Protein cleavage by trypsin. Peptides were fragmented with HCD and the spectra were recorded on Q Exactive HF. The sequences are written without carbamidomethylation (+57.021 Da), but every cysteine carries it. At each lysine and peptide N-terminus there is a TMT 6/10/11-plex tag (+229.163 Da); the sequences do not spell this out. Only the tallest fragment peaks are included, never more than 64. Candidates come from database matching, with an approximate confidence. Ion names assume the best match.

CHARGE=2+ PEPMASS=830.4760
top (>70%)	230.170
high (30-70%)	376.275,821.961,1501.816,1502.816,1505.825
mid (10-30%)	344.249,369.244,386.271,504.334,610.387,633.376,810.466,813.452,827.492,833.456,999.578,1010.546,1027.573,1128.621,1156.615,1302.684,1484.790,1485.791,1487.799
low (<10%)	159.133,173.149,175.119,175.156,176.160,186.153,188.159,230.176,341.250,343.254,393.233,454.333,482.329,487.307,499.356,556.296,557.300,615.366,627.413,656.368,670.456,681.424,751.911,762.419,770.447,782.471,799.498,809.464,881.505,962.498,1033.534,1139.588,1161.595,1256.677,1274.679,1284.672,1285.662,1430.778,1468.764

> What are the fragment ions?
376.28,y1
504.33,y2
633.38,y3
762.42,y4
833.46,y5
962.50,y6
1033.53,y7
1161.60,y8
1274.68,y9
386.27,b1
499.36,b2
627.41,b3
827.49,b5
1027.57,b7
1156.62,b8
1284.67,b9
487.31,y2-NH3
615.37,y3-H2O
1256.68,y9-H2O
482.33,b2-NH3
610.39,b3-NH3
681.42,b4-NH3
810.47,b5-NH3
881.51,b6-NH3
1010.55,b7-NH3
1139.59,b8-NH3
799.50,a5
999.58,a7
1128.62,a8
821.96,parent-NH3 2+
230.17,intact tag

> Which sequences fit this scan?
1) RLQAEAEEQK: 99%

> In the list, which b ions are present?
b1, b2, b3, b5, b7, b8 and b9.